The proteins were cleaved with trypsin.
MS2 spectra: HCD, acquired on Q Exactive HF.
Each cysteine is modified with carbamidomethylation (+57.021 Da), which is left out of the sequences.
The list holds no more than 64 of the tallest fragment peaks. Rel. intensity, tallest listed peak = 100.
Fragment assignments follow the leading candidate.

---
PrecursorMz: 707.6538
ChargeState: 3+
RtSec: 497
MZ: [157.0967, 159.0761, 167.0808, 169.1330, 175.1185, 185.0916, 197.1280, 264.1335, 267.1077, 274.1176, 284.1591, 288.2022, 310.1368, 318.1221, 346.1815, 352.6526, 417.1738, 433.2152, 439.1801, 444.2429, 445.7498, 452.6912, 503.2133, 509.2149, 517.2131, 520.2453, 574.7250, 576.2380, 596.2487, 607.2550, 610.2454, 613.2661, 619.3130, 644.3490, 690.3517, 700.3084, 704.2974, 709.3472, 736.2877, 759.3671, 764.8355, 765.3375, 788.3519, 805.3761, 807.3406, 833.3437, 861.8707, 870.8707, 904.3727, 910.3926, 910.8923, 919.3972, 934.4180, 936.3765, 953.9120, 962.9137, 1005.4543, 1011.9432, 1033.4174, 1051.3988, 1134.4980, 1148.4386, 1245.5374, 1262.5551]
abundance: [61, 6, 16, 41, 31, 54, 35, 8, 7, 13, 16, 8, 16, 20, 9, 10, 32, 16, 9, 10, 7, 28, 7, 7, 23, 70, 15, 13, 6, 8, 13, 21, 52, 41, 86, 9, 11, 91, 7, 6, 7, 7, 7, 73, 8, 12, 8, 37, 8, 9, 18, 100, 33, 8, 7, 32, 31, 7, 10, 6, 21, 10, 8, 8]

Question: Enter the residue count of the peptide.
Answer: 20 residues.

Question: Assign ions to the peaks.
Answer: y1+ +R (175.1185), y3+ +GN (346.1815), y4+ +S (433.2152), y5+ +S (520.2453), y6+ +V (619.3130), y7+ +A (690.3517), y8+ +N(+0.98) (805.3761), y9+ +E (934.4180), y10+ +A (1005.4543), y11+ +E (1134.4980), y12+ +Q (1262.5551), y13++ +H (700.3084), y14++ +E (764.8355), y16++ +PD (870.8707), y17++ +P (919.3972), y17+++ (613.2661), y18++ +S (962.9137), b2+ +VP (197.1280), b3+ +S (284.1591), y5-NH3+ (503.2133), y8-NH3+ (788.3519), y12-NH3+ (1245.5374), y16-H2O++ (861.8707), y17-H2O++ (910.3926), y17-NH3++ (910.8923), y18-H2O++ (953.9120), a2+ (169.1330), int. PS-CO (157.0967), int. PS-H2O (167.0808), int. PS (185.0916), int. EH (267.1077), int. PPD (310.1368), int. PPDE (439.1801), int. PPDEH (576.2380), int. PPDEHQ (704.2974), int. PDEHQE (736.2877), y14++ isotope (765.3375)

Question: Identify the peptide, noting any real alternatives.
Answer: VPSPPDEHQEAEN(+0.98)AVSSGNR
Estimated probability: 99%
Runners-up: none